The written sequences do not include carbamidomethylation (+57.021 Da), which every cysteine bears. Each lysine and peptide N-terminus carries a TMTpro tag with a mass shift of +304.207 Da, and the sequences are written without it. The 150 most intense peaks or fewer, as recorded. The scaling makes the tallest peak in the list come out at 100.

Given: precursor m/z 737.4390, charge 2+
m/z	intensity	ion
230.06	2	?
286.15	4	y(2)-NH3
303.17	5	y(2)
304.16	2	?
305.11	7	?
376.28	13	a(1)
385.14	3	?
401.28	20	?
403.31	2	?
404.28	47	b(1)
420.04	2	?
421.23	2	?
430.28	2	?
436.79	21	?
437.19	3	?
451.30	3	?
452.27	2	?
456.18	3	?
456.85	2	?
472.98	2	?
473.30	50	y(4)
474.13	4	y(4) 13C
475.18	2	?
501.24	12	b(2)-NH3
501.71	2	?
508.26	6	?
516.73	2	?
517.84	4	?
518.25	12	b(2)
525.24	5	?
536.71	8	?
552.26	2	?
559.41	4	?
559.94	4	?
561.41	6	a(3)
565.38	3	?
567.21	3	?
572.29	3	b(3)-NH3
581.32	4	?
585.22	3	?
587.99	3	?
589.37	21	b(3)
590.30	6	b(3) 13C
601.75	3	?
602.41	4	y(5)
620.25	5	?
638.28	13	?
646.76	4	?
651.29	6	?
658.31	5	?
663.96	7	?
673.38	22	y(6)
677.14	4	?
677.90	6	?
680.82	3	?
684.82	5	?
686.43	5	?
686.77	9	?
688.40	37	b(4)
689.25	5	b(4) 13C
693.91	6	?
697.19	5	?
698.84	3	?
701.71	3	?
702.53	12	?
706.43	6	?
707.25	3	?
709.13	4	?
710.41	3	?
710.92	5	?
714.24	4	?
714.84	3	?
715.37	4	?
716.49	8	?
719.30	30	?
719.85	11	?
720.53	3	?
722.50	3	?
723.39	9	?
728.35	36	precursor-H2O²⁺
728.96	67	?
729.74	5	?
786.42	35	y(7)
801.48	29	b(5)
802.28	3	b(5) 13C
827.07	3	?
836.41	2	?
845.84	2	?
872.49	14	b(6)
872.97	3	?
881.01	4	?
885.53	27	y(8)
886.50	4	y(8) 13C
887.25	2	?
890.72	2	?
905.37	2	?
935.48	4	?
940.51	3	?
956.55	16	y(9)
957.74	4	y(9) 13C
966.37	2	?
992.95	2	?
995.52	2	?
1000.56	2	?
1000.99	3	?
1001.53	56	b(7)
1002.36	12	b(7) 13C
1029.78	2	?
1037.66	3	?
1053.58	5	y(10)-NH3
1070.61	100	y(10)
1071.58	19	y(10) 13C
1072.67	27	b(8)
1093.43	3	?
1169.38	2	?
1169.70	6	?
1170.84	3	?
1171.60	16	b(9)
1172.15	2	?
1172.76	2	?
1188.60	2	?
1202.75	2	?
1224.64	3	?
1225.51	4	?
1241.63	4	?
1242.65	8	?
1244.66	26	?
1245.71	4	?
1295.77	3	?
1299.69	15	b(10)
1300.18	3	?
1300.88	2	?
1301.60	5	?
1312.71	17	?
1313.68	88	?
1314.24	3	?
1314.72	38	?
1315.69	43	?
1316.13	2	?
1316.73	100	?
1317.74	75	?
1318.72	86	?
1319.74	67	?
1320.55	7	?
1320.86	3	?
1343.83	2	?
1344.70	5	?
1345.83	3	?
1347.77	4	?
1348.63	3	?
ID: VNAVLAEAVQR, secure, 99%
Modifications: only the fixed ones | Calculated monoisotopic mass: 1472.8636 Da | Precursor mass error: -0.1 ppm | Intensity explained: 38% | Bonds covered: 10 of 10 | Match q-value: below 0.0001 | Protein match: Helicase-like (KY5_6034, A0A291QHH6) | Observed mass: 1472.863 Da | Order taken from the database: none

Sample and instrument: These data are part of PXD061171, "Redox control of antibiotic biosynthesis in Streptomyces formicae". The sample comes from Streptomyces formicae. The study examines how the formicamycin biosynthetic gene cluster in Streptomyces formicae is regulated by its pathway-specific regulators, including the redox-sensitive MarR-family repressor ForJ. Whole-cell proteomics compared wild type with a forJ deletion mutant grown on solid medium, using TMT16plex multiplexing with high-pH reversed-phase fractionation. Conditions of this sample: material: whole-cell biomass; medium: SFM agar; time: 5 days growth. Proteins were proteolysed with trypsin. Data were collected with CID fragmentation on Orbitrap Eclipse. Fragments were measured at unit resolution, so match them within 0.5 m/z.